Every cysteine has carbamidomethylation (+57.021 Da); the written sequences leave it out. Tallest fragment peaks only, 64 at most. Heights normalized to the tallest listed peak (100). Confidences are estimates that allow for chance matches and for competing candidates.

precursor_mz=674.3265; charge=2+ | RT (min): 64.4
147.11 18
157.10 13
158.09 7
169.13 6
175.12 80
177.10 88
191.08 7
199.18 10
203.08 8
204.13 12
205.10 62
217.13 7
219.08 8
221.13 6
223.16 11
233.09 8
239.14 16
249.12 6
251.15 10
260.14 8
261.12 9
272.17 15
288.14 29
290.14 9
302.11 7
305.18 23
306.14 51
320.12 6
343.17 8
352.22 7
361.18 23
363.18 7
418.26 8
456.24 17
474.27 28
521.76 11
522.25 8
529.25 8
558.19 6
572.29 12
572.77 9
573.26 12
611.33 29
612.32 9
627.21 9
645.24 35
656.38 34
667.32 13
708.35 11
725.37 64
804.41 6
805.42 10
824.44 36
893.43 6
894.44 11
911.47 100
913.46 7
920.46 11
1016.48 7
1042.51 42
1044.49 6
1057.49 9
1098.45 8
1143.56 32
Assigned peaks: y_8 = 911.47; a_2 = 177.10; y_1 = 175.12; y_6 = 725.37; b_2 = 205.10; b_3 = 306.14; y_9 = 1042.51; y_7 = 824.44; y_10 = 1143.56; b_3-H2O = 288.14; y_5 = 611.33; y_4 = 474.27; y_3 = 361.18; y_8 2+ = 456.24; y_10 2+ = 572.29; y_6-NH3 = 708.35; y_8-NH3 = 894.44; y_9 2+ = 521.76; y_2 = 290.14; y_3-H2O = 343.17; internal MS = 219.08; y_1-NH3 = 158.09; internal MS-CO = 191.08; internal FT-CO = 221.13; internal FT = 249.12
Match: GFTMSVNHLADR (confidence 0.99)
Modifications: none; Formula: C57H90N18O18S; Precursor mass error: -1.2 ppm; Cleavages seen: 10 of 11; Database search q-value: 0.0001; Measured neutral mass: 1346.638 Da; Order taken from the database: G1-F2

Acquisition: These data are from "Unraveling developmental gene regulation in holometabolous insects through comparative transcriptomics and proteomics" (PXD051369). Sample organism: Bombyx mori. Sample conditions: material: whole animal; time: egg, freshly laid (white); stage: egg. Enzyme used for proteolysis: trypsin. Fragmentation was carried out by HCD, with Orbitrap Exploris 480 as the instrument.